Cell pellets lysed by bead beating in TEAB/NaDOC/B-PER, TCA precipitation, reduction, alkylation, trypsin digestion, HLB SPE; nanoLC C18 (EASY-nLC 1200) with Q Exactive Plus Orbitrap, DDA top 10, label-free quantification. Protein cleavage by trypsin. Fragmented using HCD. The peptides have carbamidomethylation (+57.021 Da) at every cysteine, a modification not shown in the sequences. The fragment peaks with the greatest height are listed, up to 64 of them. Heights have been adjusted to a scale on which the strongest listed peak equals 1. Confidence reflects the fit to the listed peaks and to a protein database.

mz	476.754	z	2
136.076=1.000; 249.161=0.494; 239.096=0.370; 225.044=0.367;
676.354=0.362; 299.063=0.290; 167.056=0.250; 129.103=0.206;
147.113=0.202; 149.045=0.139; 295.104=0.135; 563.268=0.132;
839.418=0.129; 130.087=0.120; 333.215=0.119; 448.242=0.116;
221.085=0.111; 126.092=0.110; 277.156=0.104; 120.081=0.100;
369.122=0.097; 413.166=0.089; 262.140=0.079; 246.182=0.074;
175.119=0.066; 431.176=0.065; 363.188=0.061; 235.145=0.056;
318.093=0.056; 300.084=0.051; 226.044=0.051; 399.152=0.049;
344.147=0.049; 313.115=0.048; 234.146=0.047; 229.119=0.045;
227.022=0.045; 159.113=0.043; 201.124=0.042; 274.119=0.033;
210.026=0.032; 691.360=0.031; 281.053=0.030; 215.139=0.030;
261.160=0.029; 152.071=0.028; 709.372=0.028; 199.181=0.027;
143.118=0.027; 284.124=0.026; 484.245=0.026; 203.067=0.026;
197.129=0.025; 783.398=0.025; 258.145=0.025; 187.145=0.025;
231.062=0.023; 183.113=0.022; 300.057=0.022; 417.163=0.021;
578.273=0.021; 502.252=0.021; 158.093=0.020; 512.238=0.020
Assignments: 147.113 (y1), 246.182 (y2), 333.215 (y3), 448.242 (y4), 563.268 (y5), 676.354 (y6), 839.418 (y7), 277.156 (b2), 129.103 (y1-H2O), 130.087 (y1-NH3), 249.161 (a2), 201.124 (int(ID-CO)), 203.067 (int(DS)), 229.119 (int(ID)), 231.062 (int(DD)), 300.084 (int(DDS-H2O)), 318.093 (int(DDS)), 344.147 (int(IDD)), 417.163 (int(DDSV)), 431.176 (int(IDDS)), 136.076 (immonium Y)
First choice: LYIDDSVK
Certainty: high
Elemental formula: C43H69N9O15
Monoisotopic mass: 951.4913 Da
Bond coverage: 7 of 7
Precursor neutral mass: 951.493 Da
Order taken from the database: none